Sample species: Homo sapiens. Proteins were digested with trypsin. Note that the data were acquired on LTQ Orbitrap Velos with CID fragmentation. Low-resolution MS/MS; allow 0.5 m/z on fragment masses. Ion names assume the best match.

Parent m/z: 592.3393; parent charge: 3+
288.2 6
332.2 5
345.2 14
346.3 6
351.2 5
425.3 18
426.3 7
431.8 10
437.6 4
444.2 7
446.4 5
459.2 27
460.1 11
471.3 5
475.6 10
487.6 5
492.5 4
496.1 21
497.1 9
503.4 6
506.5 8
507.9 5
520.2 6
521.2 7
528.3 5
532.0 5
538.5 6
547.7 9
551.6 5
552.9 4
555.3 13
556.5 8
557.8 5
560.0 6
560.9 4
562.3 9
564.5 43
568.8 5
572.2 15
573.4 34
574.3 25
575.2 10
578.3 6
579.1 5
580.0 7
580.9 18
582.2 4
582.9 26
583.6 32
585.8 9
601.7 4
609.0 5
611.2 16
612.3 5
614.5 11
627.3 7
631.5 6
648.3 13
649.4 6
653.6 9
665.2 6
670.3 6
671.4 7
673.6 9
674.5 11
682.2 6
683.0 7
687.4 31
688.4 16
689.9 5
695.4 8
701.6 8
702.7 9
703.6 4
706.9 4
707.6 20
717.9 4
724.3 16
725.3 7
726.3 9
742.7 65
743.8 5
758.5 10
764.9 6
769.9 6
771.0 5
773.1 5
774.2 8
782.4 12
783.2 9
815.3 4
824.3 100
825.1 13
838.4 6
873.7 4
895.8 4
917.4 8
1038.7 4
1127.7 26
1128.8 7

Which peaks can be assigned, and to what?
345.2 y3 | 444.2 y4 | 573.4 y5 | 701.6 y6 | 917.4 y8 | 459.2 y8++ | 1127.7 y10 | 564.5 y10++ | 742.7 y14++ | 824.3 y15++ | 648.3 b6 | 555.3 y5-H2O or y10-H2O++ | 649.4 b6 isotope | 1128.8 y10 isotope

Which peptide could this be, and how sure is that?
KYGSLVPLSEKEVLGR
Conf.: near certain, 99%